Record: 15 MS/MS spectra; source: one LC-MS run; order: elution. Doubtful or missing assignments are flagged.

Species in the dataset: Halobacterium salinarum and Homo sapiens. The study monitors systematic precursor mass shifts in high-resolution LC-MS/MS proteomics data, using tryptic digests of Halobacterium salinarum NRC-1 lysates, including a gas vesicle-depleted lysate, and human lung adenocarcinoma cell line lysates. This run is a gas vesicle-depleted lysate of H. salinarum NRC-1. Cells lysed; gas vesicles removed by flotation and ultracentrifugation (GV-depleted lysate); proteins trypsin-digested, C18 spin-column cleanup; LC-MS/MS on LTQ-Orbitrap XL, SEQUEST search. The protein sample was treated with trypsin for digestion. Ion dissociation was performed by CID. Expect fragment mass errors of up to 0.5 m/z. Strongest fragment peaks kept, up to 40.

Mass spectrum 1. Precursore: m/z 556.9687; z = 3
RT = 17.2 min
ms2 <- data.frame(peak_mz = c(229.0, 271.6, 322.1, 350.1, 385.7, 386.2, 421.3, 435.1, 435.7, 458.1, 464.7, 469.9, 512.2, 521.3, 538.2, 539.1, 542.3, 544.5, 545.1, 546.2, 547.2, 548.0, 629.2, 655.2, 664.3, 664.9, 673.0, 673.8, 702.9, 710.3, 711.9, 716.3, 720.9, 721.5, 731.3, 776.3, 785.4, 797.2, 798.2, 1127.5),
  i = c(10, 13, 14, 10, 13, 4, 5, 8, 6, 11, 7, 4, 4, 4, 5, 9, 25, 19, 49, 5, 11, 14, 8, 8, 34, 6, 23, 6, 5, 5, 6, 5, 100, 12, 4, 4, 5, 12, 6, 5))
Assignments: 229.0 is b2, 271.6 is y5(2+), 542.3 is y5, 629.2 is y6, 655.2 is y13-H2O(2+), 664.3 is y13(2+), 711.9 is y14-H2O(2+), 716.3 is y7, 720.9 is y14(2+), 776.3 is y15-H2O(2+), 785.4 is y15(2+), 1127.5 is b11
Peptide call: VEIGTKPDISSPAQAR
Probability: 90%
Modifications: none; Calculated mass: 1667.8842 Da; Explained intensity: 44%; Source protein: Glutamyl-tRNA(Gln) amidotransferase subunit E (gatE, Q9HQ32); Neutral mass: 1667.884 Da

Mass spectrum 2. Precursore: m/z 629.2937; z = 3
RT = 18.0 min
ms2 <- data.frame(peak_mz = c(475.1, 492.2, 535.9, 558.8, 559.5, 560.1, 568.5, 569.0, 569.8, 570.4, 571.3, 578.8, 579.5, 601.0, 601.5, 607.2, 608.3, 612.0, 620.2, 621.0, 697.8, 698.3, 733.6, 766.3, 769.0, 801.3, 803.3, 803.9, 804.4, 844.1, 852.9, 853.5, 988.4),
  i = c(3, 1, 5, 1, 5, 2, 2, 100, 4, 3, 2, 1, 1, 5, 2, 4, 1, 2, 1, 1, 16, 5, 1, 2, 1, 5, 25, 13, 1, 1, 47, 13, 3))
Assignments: 569.0 is b17(3+), 607.2 is y5, 608.3 is y5 iso1, 697.8 is b14(2+), 803.3 is b16(2+), 852.9 is b17(2+)
Peptide call: VRDGEDVAHVSGGDPNVY
Probability: 90%
Modifications: none; Calculated mass: 1884.8602 Da; Explained intensity: 68%; Source protein: Cobalamin biosynthesis (cobH, Q9HPN0); Neutral mass: 1884.859 Da

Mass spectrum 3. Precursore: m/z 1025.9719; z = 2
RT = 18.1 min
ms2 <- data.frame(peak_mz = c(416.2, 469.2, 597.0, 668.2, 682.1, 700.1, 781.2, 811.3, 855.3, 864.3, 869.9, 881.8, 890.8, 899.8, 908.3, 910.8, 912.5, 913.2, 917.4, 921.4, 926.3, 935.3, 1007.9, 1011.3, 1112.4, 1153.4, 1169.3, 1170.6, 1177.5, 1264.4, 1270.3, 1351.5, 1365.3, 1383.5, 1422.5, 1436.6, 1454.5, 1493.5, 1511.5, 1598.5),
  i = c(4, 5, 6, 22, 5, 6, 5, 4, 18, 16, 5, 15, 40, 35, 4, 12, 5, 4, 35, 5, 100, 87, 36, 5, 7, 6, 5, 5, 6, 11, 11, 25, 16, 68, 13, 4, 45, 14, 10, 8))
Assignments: 597.0 is y6, 668.2 is y7, 682.1 is b8-H2O, 700.1 is b8, 781.2 is y8, 811.3 is y17(2+), 855.3 is b19-H2O(2+), 864.3 is y9-H2O or b19(2+), 890.8 is b20-H2O(2+), 899.8 is b20(2+), 910.8 is y20(2+), 921.4 is y10-H2O, 935.3 is b21(2+), 1011.3 is b11, 1112.4 is b12, 1169.3 is b13, 1177.5 is y12, 1264.4 is y13, 1270.3 is b14, 1351.5 is y14, 1365.3 is b15-H2O, 1383.5 is b15, 1422.5 is y15, 1436.6 is b16-H2O, 1454.5 is b16, 1493.5 is y16, 1511.5 is b17, 1598.5 is b18
Peptide call: TEAGAQAASSHTGTIAGSEAAY
Probability: 99%
Modifications: none; Calculated mass: 2049.9239 Da; Explained intensity: 70%; Neutral mass: 2049.929 Da

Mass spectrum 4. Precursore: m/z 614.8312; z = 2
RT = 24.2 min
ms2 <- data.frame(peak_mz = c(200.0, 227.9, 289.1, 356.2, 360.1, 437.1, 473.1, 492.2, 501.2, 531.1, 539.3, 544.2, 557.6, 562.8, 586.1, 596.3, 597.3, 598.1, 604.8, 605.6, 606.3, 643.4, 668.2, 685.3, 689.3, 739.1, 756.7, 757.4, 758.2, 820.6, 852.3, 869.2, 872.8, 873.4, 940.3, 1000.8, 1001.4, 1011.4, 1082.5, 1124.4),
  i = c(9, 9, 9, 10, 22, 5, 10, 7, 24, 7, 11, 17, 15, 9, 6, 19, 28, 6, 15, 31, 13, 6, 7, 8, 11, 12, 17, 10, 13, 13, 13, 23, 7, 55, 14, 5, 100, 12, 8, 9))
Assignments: 200.0 is a2 or y2-H2O, 227.9 is b2, 289.1 is y3, 356.2 is b3, 360.1 is y4, 437.1 is y9(2+), 473.1 is y5, 492.2 is y10-H2O(2+), 501.2 is y10(2+), 544.2 is y6, 557.6 is y11(2+), 586.1 is b5, 605.6 is precursor-H2O(2+), 643.4 is y7, 668.2 is b6-NH3, 685.3 is b6, 739.1 is b7-NH3, 758.2 is y8, 852.3 is b8-NH3, 869.2 is b8, 873.4 is y9, 940.3 is b9, 1001.4 is y10, 1011.4 is b10, 1082.5 is b11
Peptide call: NLQDDVAIAAAK
Probability: 99%
Modifications: none; Calculated mass: 1227.6459 Da; Explained intensity: 71%; Source protein: DUF2150 family protein (VNG_1611C, Q9HPJ2); Neutral mass: 1227.648 Da

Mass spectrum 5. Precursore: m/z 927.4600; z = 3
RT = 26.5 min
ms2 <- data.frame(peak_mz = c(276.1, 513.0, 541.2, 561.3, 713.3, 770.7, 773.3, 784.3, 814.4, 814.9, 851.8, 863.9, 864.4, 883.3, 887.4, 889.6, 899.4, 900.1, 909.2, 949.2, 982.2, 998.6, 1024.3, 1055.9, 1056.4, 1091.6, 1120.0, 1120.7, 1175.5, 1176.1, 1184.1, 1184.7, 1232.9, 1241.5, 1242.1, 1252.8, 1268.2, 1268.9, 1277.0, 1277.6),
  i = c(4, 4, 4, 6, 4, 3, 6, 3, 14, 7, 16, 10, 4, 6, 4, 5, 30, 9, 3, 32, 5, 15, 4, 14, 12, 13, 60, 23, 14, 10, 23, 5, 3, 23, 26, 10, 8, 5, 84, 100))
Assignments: 276.1 is y2, 513.0 is y9(2+), 541.2 is b5, 561.3 is y5, 713.3 is y14(2+), 770.7 is y15(2+), 773.3 is y7, 814.4 is y16(2+), 851.8 is y26(3+), 863.9 is y17(2+), 883.3 is b9, 887.4 is y8, 889.6 is y27(3+), 899.4 is y18(2+), 949.2 is y19(2+), 998.6 is y20(2+), 1024.3 is y9, 1055.9 is y21(2+), 1091.6 is y22(2+), 1120.0 is y23(2+), 1175.5 is y24-NH3(2+) or y24-H2O(2+), 1184.1 is y24(2+), 1241.5 is y25(2+), 1252.8 is b26(2+), 1268.2 is y26-H2O(2+), 1277.0 is y26(2+)
Peptide call: LIADQGADVVAVSDSSGAVHNPDGLDTR selected as M+1
Probability: 99%
Modifications: none; Calculated mass: 2778.3420 Da; Explained intensity: 66%; Source protein: NADP-specific glutamate dehydrogenase A1 (gdhA1, Q9HRM7); Neutral mass: 2779.358 Da (M+1 peak)

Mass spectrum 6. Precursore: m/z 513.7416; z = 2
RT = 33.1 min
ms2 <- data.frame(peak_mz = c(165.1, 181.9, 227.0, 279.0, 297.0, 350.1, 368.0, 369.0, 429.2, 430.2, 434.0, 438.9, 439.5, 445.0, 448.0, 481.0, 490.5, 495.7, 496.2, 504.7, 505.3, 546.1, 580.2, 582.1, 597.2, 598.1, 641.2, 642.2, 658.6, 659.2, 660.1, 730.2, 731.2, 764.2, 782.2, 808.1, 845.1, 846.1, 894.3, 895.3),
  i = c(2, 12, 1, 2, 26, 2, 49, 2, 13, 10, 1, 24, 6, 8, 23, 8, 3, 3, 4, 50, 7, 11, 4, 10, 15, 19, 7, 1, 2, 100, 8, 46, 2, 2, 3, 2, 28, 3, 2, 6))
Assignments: 181.9 is y1, 279.0 is y2-H2O, 297.0 is y2, 350.1 is y3-H2O, 368.0 is y3, 369.0 is y3 iso1, 445.0 is b4, 481.0 is y4, 504.7 is precursor-H2O(2+), 546.1 is b5, 582.1 is y5, 641.2 is b6-H2O, 659.2 is b6, 660.1 is b6 iso1, 730.2 is b7, 731.2 is b7 iso1
Peptide call: FAPETLADY
Probability: 99%
Modifications: none; Calculated mass: 1025.4706 Da; Explained intensity: 65%; Source protein: enoyl-CoA hydratase (hbd2, Q9HQ61); Neutral mass: 1025.469 Da

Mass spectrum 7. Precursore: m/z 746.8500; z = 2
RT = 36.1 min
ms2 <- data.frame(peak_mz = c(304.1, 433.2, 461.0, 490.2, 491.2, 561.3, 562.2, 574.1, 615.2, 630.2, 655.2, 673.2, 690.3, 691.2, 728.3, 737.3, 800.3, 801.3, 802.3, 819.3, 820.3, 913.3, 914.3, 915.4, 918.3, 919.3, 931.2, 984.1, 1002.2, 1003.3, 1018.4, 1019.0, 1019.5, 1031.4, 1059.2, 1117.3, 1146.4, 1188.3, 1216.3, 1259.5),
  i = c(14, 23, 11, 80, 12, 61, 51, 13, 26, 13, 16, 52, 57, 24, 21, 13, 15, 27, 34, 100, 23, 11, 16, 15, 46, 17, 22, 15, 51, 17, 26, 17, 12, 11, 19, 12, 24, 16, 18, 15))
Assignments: 304.1 is y2, 433.2 is y3, 461.0 is b4, 490.2 is y4, 491.2 is y4 iso1, 561.3 is y5, 574.1 is b5, 630.2 is y11(2+), 655.2 is b6-H2O, 673.2 is b6, 690.3 is y6, 691.2 is y6 iso1, 737.3 is precursor-H2O(2+), 801.3 is y7-H2O, 802.3 is b7, 819.3 is y7, 820.3 is y7 iso1, 913.3 is b8-H2O, 918.3 is y8, 919.3 is y8 iso1, 931.2 is b8, 1002.2 is b9, 1003.3 is b9 iso1, 1031.4 is y9, 1059.2 is b10, 1146.4 is y10, 1188.3 is b11, 1259.5 is y11
Peptide call: TMIDLVEEAGEER selected as M+1
Probability: 90%
Modifications: none; Calculated mass: 1490.6923 Da; Explained intensity: 77%; Source protein: Small ribosomal subunit protein eS1 (rps3ae, Q9HRA5); Neutral mass: 1491.685 Da (M+1 peak)

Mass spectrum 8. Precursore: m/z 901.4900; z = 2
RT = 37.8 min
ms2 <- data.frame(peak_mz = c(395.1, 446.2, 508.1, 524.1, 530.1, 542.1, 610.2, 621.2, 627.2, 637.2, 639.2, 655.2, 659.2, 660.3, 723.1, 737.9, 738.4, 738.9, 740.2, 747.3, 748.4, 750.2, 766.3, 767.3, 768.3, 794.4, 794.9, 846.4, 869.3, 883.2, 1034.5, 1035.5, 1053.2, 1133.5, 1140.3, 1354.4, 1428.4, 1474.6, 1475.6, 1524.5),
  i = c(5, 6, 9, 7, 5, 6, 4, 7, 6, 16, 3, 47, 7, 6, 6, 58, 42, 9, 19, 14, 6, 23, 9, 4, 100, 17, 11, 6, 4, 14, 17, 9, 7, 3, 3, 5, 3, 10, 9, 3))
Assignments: 395.1 is a4, 446.2 is y4, 524.1 is a5, 639.2 is a6, 737.9 is y14(2+), 747.3 is y7, 766.3 is b7, 767.3 is b7 iso1, 794.4 is y15(2+), 846.4 is y8, 1034.5 is y10, 1133.5 is y11, 1474.6 is y14, 1475.6 is y14 iso1
Peptide call: VLLPEDVGMVSDVAVTR selected as M+2
Probability: 99%
Modifications: none; Calculated mass: 1798.9499 Da; Explained intensity: 31%; Source protein: N-acetyltransferase domain-containing protein (VNG_1845C, Q9HP19); Neutral mass: 1800.965 Da (M+2 peak)

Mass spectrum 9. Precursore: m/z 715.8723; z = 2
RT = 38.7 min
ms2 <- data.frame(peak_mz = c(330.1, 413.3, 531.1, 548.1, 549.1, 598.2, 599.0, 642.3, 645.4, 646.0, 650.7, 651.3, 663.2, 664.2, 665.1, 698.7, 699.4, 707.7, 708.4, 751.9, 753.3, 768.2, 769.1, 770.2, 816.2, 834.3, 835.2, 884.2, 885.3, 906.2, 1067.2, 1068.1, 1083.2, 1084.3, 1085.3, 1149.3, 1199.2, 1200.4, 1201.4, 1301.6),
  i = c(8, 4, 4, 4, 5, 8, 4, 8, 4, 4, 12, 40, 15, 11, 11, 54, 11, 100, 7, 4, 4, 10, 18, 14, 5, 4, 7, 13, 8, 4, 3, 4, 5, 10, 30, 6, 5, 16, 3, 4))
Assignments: 330.1 is y3-H2O, 413.3 is b4, 548.1 is y5, 598.2 is b6, 599.0 is b6 iso1, 663.2 is y6, 707.7 is precursor-NH3(2+), 768.2 is b8, 1083.2 is b11, 1200.4 is y12-H2O
Peptide call: VLAENAGLDSIDTL
Probability: 85%
Modifications: none; Calculated mass: 1429.7300 Da; Explained intensity: 35%; Source protein: Thermosome subunit beta (thsB, Q9HNI0); Neutral mass: 1429.730 Da

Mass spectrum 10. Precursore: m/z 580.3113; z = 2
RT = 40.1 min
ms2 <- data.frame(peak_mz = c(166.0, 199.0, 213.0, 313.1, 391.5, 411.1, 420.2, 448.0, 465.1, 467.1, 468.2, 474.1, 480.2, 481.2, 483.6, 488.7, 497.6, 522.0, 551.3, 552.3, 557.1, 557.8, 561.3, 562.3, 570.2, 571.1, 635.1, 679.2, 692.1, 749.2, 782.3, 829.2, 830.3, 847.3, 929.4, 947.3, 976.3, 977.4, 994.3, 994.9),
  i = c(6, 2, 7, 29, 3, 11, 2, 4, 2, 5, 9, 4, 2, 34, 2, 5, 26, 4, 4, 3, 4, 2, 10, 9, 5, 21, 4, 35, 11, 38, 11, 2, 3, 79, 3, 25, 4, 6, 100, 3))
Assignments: 166.0 is y1, 213.0 is b2, 313.1 is y2, 411.1 is b4, 468.2 is b5, 481.2 is y4, 571.1 is precursor-H2O(2+), 679.2 is b7, 692.1 is y6, 749.2 is y7, 830.3 is b9-NH3, 847.3 is b9, 929.4 is y9-H2O, 947.3 is y9, 976.3 is b10-H2O, 977.4 is b10-NH3, 994.3 is b10
Peptide call: LVPTGPNPAFF
Probability: 99%
Modifications: none; Calculated mass: 1158.6073 Da; Explained intensity: 78%; Source protein: YqjG-type gamma-glutamylcysteinyl-hydroquinonereductase (VNG_2281C, Q9HN26); Neutral mass: 1158.608 Da

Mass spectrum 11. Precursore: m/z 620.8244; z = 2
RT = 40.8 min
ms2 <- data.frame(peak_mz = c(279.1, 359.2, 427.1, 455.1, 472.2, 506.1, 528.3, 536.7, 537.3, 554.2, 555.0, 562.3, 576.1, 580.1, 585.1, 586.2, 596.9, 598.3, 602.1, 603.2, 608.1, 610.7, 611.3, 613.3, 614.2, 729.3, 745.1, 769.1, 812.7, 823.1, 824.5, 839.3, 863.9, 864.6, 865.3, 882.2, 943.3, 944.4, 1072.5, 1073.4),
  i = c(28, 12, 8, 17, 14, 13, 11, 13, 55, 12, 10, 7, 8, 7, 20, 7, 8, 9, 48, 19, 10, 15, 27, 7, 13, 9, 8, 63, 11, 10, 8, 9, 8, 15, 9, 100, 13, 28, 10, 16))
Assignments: 359.2 is y3, 455.1 is y4-NH3, 472.2 is y4, 585.1 is y5 or b5, 769.1 is b7, 882.2 is b8
Peptide call: LDDLQALIPDQ
Probability: 50%
Neutral mass: 1239.634 Da

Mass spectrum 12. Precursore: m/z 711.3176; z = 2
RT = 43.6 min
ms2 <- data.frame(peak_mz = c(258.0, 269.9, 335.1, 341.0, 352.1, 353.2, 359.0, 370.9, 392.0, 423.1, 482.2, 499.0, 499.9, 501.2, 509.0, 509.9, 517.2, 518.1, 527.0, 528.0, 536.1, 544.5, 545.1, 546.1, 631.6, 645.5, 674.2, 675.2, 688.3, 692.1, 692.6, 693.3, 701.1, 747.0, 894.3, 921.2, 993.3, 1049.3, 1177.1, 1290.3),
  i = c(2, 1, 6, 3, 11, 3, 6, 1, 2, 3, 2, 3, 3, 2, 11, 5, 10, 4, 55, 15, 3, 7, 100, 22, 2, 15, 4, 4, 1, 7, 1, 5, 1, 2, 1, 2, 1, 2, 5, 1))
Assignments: 501.2 is y4, 675.2 is b6, 921.2 is b8, 1049.3 is b9
Peptide call: EGEIDMDMQQIL
Probability: 90%
Modifications: none; Calculated mass: 1420.6214 Da; Explained intensity: 3%; Source protein: Ferredoxin (fdx, P00216); Neutral mass: 1420.621 Da

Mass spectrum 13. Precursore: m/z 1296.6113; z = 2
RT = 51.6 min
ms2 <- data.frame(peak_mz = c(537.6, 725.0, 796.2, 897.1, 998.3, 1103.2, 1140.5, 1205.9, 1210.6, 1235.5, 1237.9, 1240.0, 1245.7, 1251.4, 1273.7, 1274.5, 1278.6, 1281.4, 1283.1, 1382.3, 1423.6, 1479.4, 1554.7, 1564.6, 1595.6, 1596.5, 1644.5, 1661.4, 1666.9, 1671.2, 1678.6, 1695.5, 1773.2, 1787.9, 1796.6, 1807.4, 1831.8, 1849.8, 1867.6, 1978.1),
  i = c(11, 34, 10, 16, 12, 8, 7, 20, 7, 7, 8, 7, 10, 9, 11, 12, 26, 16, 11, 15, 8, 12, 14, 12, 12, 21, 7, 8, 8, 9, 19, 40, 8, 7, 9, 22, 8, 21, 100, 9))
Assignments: 725.0 is y5, 796.2 is y6, 897.1 is y7, 1210.6 is y10, 1382.3 is b14, 1479.4 is b15-H2O, 1564.6 is y14, 1596.5 is b16, 1661.4 is y15-NH3, 1678.6 is y15 or b17-NH3, 1695.5 is b17, 1796.6 is b18, 1807.4 is y16, 1849.8 is b19-H2O, 1867.6 is b19
Peptide call: DIVDTAGIENPTGVDVVTAPEWMY
Probability: 90%
Modifications: none; Calculated mass: 2591.2101 Da; Explained intensity: 57%; Source protein: Leucine--tRNA ligase (leuS, Q9HN72); Neutral mass: 2591.208 Da

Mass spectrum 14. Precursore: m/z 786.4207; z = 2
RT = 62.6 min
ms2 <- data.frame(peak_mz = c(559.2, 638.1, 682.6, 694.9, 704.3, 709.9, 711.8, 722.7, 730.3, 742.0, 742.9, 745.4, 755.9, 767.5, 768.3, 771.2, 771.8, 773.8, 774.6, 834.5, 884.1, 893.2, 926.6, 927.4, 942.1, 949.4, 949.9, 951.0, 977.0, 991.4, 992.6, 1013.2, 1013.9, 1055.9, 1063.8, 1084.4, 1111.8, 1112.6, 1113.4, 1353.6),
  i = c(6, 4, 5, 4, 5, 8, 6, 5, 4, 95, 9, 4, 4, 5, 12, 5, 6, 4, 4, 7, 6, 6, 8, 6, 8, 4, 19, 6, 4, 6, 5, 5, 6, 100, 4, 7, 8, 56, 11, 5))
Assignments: no ion series assigned
Peptide call: unidentified
Neutral mass: 1570.827 Da

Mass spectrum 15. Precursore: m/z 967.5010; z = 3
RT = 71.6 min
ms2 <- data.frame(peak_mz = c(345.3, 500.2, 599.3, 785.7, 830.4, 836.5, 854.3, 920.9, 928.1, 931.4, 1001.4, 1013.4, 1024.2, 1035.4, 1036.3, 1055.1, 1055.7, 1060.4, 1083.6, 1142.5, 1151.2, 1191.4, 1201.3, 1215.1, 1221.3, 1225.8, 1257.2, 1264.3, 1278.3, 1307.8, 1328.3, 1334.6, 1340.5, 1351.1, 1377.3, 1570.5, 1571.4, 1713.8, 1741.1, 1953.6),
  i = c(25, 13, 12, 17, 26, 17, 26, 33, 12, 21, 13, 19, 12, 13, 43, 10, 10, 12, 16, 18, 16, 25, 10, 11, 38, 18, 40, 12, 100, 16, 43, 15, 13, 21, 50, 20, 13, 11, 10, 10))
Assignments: 345.3 is y3, 500.2 is b5, 599.3 is b6, 785.7 is b15(2+), 830.4 is y8, 920.9 is b18(2+), 928.1 is b9, 931.4 is y9, 1035.4 is b20(2+), 1036.3 is y20(2+), 1055.1 is b21-H2O(2+), 1060.4 is y10, 1151.2 is y22(2+), 1191.4 is y23-H2O(2+), 1221.3 is b24(2+), 1257.2 is b12, 1278.3 is b25(2+), 1307.8 is y25(2+), 1334.6 is y26-NH3(2+) or y26-H2O(2+), 1377.3 is b27(2+), 1570.5 is b15, 1571.4 is b15 iso1
Peptide call: DVADVVTEVEAELAEVAVETGEEGIVVK selected as M+1
Probability: 90%
Modifications: none; Calculated mass: 2898.4597 Da; Explained intensity: 66%; Source protein: Probable translation initiation factor IF-2 (infB, Q9HNQ2); Neutral mass: 2899.481 Da (M+1 peak)